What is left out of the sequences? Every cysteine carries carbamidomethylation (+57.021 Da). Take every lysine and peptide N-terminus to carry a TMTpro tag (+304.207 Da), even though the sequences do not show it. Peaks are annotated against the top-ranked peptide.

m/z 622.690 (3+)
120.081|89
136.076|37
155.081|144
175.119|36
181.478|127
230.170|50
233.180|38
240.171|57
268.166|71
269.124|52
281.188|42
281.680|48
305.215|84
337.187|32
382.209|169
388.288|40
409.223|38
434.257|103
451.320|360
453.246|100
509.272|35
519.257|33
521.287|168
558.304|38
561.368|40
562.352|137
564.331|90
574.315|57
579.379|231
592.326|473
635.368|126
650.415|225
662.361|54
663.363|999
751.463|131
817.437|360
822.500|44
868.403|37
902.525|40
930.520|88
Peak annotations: 155.08: internal PG; 268.17: internal PGL; 281.68: y2-NH3 2+; 305.22: whole tag; 382.21: internal PGLN; 434.26: b1; 451.32: y1; 453.25: internal PGLNA; 521.29: b2; 561.37: y2-H2O; 562.35: y2-NH3; 564.33: a3; 574.32: b3-H2O; 579.38: y2; 592.33: b3; 635.37: a4; 650.42: y3; 663.36: b4; 751.46: y4; 817.44: b6; 822.50: y5; 902.53: a7; 930.52: b7
Putative peptide: ESAAPGLNATAQK (confidence 99%)
PTMs: only the fixed ones
Elemental formula: C68[13C]14H138N18[15N]4O26
Share of listed intensity explained: 84%
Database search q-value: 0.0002
Protein match: G protein-regulated inducer of neurite outgrowth 3 (Gprin3, Q8BWS5)
Location: 105-117
Stretches of unproven order: P5-G6

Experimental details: The study's record names Homo sapiens and Mus musculus. Conditions of this sample: run type: fraction series; material: hippocampus; tmt channels: wild type and Crbn knockout mice (4 each); fraction: 4. Protease for the digest: trypsin. How were the spectra acquired? On Orbitrap Eclipse, using HCD.